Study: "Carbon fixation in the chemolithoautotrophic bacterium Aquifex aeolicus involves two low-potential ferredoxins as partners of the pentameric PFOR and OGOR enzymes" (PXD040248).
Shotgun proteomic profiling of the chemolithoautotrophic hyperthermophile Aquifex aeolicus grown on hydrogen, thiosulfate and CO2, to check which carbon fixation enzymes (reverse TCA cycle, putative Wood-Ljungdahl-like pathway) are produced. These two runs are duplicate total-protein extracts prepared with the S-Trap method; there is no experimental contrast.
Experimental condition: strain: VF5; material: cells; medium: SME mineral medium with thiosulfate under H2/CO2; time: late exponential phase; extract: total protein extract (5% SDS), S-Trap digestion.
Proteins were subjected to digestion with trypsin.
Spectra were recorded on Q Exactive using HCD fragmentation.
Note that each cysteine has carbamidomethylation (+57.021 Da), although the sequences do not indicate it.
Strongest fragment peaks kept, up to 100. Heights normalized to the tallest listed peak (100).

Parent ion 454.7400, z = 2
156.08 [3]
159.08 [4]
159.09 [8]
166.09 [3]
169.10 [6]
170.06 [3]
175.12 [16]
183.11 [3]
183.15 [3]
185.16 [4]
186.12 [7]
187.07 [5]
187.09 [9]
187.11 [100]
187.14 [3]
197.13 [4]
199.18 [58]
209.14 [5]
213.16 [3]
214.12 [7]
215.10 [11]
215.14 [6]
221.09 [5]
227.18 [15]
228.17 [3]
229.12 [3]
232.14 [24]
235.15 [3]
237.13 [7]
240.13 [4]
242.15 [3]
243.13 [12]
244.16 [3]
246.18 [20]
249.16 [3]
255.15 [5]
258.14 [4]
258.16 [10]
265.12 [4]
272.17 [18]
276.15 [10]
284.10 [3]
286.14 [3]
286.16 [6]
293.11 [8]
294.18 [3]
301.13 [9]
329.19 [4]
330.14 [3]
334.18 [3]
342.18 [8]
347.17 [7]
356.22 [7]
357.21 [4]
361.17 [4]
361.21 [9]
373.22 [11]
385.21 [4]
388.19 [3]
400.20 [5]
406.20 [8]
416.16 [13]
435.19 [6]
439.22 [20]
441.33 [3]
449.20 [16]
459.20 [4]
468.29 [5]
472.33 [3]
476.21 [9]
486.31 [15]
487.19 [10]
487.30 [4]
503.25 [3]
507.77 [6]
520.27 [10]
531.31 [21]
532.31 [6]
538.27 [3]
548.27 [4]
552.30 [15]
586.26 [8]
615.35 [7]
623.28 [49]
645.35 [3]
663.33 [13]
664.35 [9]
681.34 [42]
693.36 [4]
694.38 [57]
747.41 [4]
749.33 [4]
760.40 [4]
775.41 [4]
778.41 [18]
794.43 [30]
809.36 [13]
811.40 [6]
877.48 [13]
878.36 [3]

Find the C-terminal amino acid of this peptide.
Lysine, symbol K.

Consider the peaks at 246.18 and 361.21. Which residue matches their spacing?
The residue mass of aspartate (D) is 115.03, which matches the gap of 115.03.

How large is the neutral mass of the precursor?
Mass (neutral) 907.465 Da, computed as (m/z − 1.00728) × 2.

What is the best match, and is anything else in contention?
DVYGIDVK [probable, 95%]

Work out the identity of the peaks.
a2 187.11
b2 215.10
y2-18 228.17
y2 246.18
GID internal 286.14
YGI internal 334.18
y3 361.21
GIDV internal 385.21
b4 435.19
YGID internal 449.20
a5 520.27
y5 531.31
b5 548.27
y6 694.38
Another precursor seems to contribute: LLELYEK (2+), giving b2 227.18, y2 276.15, b3 356.22, y3 439.22, y4 552.30, y5 681.34, y6 794.43